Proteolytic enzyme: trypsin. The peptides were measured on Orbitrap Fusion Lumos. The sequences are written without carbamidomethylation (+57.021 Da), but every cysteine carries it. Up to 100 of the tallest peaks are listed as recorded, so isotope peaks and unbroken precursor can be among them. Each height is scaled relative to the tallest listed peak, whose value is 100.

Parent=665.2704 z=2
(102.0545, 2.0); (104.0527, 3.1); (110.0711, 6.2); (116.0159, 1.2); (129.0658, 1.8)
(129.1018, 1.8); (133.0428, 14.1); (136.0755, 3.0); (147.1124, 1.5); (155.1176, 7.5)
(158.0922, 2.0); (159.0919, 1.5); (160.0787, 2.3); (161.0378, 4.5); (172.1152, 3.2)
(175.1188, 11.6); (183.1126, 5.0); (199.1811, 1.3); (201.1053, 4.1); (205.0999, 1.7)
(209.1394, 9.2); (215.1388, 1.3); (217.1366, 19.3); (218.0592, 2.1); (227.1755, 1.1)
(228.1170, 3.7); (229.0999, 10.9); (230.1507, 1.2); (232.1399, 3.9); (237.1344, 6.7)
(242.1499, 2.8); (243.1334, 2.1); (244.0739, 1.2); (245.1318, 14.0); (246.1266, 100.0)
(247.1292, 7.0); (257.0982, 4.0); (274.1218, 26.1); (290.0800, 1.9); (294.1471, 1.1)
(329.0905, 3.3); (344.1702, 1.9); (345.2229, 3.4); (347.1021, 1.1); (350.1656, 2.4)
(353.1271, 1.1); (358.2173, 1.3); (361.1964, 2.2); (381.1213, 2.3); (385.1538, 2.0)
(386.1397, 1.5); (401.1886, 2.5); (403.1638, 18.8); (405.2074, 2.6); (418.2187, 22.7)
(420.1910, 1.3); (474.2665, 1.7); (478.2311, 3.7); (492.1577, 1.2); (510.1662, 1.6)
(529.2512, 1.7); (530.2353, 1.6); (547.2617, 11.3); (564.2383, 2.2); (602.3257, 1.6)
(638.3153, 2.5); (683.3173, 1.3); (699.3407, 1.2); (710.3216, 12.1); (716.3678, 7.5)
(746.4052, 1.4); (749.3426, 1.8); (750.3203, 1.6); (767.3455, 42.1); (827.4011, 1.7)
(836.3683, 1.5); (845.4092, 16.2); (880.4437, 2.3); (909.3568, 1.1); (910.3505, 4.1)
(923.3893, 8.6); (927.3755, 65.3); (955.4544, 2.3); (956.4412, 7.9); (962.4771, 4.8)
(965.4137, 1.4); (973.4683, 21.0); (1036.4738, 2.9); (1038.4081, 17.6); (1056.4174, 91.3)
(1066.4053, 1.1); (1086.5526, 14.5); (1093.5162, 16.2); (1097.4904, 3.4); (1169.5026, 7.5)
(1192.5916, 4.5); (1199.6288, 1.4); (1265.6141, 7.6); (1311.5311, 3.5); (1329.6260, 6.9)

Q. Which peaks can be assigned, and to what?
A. 175.1188 -> y1; 361.1964 -> y2; 418.2187 -> y3; 547.2617 -> y4; 710.3216 -> y5; 767.3455 -> y6; 927.3755 -> y7; 1056.4174 -> y8; 1169.5026 -> y9; 274.1218 -> b2; 403.1638 -> b3; 158.0922 -> y1-NH3; 344.1702 -> y2-NH3; 401.1886 -> y3-NH3; 529.2512 -> y4-H2O; 530.2353 -> y4-NH3; 750.3203 -> y6-NH3; 909.3568 -> y7-H2O; 910.3505 -> y7-NH3; 1038.4081 -> y8-H2O; 385.1538 -> b3-H2O; 133.0428 -> a1; 246.1266 -> a2; 215.1388 -> internal LE-CO; 218.0592 -> internal CG; 243.1334 -> internal LE; 290.0800 -> internal EC; 329.0905 -> internal ECG-H2O; 347.1021 -> internal ECG; 381.1213 -> internal CGY; 510.1662 -> internal ECGY; 102.0545 -> Imm-E; 136.0755 -> Imm-Y; 159.0919 -> Imm-W; 247.1292 -> a2 isotope

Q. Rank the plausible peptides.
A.
- CLECGYEGWR: 99%
Probable co-eluting peptide: HVMSELLDTER, 2+, precursor 665.33. Ions: 237.1344 -> b2; 405.2074 -> y3; 746.4052 -> y6; 962.4771 -> y8; 1093.5162 -> y9; 1192.5916 -> y10